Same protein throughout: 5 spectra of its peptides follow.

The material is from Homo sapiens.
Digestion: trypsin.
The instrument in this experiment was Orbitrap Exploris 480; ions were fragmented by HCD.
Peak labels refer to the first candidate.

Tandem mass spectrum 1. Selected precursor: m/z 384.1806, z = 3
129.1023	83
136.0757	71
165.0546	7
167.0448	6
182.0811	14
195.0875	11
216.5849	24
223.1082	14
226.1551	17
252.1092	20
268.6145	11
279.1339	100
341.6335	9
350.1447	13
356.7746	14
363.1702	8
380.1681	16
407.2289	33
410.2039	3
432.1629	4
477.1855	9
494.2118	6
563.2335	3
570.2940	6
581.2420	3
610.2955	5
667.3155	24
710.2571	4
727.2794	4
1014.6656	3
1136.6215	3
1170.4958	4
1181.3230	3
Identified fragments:
imm Y: 136.0757
y1: 182.0811
int GH: 195.0875
int KP: 226.1551
b3: 252.1092
y2: 279.1339
b4: 380.1681
y3: 407.2289
b5-NH3: 477.1855
b5: 494.2118
b6-H2O: 563.2335
y4: 570.2940
b6: 581.2420
b7-NH3: 727.2794
Plausible peptides:
* GGHQNSYKPY, probability 99%

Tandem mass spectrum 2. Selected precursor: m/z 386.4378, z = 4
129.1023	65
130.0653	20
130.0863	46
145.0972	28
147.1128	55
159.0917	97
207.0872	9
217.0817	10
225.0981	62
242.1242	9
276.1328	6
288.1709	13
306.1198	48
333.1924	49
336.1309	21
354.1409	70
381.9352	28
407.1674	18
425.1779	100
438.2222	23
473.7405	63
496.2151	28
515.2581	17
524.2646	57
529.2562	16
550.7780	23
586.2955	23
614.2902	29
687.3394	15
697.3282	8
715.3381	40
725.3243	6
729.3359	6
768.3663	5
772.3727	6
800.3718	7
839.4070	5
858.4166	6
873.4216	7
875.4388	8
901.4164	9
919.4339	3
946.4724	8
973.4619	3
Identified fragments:
y1-H2O: 129.1023
y1-NH3: 130.0863
y1: 147.1128
imm W: 159.0917
b2-H2O: 207.0872
int SE: 217.0817
b2: 225.0981
y2: 333.1924
b3-H2O: 336.1309
b3: 354.1409
parent-H2O++++: 381.9352
b4-H2O: 407.1674
b4: 425.1779
y6++: 438.2222
y7++: 473.7405
b5: 496.2151
y8-H2O++: 515.2581
y8++: 524.2646
y9-H2O++: 550.7780
y10-H2O++: 586.2955
y6-NH3: 858.4166
y6: 875.4388
y7: 946.4724
Plausible peptides:
* HSEAATAQREEWK, probability 99%

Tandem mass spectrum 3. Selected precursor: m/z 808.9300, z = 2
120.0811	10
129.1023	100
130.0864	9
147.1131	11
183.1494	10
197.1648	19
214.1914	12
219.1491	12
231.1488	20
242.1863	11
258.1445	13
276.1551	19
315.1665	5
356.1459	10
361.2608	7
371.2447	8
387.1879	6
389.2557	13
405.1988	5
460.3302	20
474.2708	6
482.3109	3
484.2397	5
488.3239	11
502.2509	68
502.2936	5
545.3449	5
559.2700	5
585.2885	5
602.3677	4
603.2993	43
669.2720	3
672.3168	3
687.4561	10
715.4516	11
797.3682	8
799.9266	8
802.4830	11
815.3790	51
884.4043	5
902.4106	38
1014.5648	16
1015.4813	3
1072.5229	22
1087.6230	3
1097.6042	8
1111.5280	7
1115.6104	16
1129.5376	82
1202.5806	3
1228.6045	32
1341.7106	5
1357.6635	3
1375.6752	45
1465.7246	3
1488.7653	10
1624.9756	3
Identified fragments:
imm F: 120.0811
y1-H2O: 129.1023
y1-NH3: 130.0864
y1: 147.1131
a2: 214.1914
b2: 242.1863
y2-H2O: 258.1445
y2: 276.1551
int GGLS: 315.1665
int PEE: 356.1459
a3: 361.2608
b3-H2O: 371.2447
y3-H2O: 387.1879
b3: 389.2557
y3: 405.1988
a4: 460.3302
y4-H2O: 484.2397
b4: 488.3239
y4: 502.2509
b5: 545.3449
y5-H2O: 585.2885
b6: 602.3677
y5: 603.2993
int PDTPEE: 669.2720
a7: 687.4561
b7: 715.4516
y7-H2O: 797.3682
parent-H2O++: 799.9266
b8: 802.4830
y7: 815.3790
y8-H2O: 884.4043
y8: 902.4106
b10: 1014.5648
y10: 1072.5229
a11: 1087.6230
b11-H2O: 1097.6042
y11-H2O: 1111.5280
b11: 1115.6104
y11: 1129.5376
y12: 1228.6045
b13: 1341.7106
y13-H2O: 1357.6635
y13: 1375.6752
y14: 1488.7653
Plausible peptides:
* KIFVGGLSPDTPEEK, probability 99%

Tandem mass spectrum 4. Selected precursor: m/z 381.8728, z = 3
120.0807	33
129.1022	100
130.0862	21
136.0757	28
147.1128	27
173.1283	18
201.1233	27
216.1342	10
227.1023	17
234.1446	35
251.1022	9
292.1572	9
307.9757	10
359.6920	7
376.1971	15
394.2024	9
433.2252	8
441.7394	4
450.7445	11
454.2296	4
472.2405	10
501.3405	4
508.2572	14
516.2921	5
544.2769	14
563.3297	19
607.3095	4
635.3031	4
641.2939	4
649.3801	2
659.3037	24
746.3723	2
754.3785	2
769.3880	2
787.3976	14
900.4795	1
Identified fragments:
imm F: 120.0807
y1-H2O: 129.1022
y1-NH3: 130.0862
imm Y: 136.0757
y1: 147.1128
a2: 216.1342
b2-NH3: 227.1023
y2: 234.1446
b5-NH3++: 292.1572
parent-NH3+++: 376.1971
y6++: 394.2024
y7-H2O++: 441.7394
y7++: 450.7445
int DLKD: 472.2405
y8++: 508.2572
y4: 544.2769
y5-H2O: 641.2939
y5: 659.3037
b6-NH3: 746.3723
y6-H2O: 769.3880
y6: 787.3976
y7: 900.4795
Plausible peptides:
* KDLKDYFSK, probability 99%

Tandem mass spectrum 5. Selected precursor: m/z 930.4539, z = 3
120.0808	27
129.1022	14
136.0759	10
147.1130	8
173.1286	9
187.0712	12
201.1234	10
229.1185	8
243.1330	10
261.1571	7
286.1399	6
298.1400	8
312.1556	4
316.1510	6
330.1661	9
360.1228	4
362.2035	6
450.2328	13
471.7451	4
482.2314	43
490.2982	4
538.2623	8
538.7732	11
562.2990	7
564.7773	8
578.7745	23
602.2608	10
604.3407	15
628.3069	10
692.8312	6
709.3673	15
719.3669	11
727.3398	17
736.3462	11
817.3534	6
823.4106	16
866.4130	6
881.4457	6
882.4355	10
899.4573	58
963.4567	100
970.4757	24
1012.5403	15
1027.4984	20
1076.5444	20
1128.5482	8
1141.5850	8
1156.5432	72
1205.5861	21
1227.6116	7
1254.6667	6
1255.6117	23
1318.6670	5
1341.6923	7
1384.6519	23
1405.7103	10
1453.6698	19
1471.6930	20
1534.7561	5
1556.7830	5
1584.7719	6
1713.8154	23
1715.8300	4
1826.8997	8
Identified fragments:
imm F: 120.0808
y1-H2O: 129.1022
imm Y: 136.0759
y1: 147.1130
int SI-CO: 173.1286
int GE: 187.0712
int SI: 201.1234
int EV: 229.1185
int IE: 243.1330
y2: 261.1571
int GEV: 286.1399
int VES-H2O: 298.1400
int ESI-H2O: 312.1556
int VES: 316.1510
int ESI: 330.1661
int PM[Oxidation]D: 360.1228
y3: 362.2035
y8-CH4SO++: 450.2328
y8++: 482.2314
y4: 490.2982
y9++: 538.7732
b4: 562.2990
b10++: 578.7745
int PM[Oxidation]DNK: 602.2608
y5: 604.3407
b11++: 628.3069
b12++: 692.8312
b5: 709.3673
y6: 719.3669
b13-H2O++: 727.3398
b13++: 736.3462
b7: 823.4106
y8-CH4SO: 899.4573
y8: 963.4567
b8: 970.4757
y9-CH4SO: 1012.5403
b9: 1027.4984
y9: 1076.5444
a10: 1128.5482
y10-CH4SO: 1141.5850
b10: 1156.5432
y10: 1205.5861
a11: 1227.6116
y11-CH4SO: 1254.6667
b11: 1255.6117
y11: 1318.6670
b12: 1384.6519
y12: 1405.7103
b13-H2O: 1453.6698
b13: 1471.6930
y13: 1534.7561
a14: 1556.7830
b14: 1584.7719
b15: 1713.8154
b16: 1826.8997
Plausible peptides:
* IREYFGGFGEVESIELPM[Oxidation]DNKTNK, probability 99%

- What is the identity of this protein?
  Heterogeneous nuclear ribonucleoprotein D0 (HNRNPD, Q14103).

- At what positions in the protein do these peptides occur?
  HSEAATAQREEWK (86-98), KDLKDYFSK (111-119), KIFVGGLSPDTPEEK (183-197), IREYFGGFGEVESIELPMDNKTNK (198-221), GGHQNSYKPY (346-355).

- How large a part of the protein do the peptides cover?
  Together they cover 71 out of 355 residues (20%).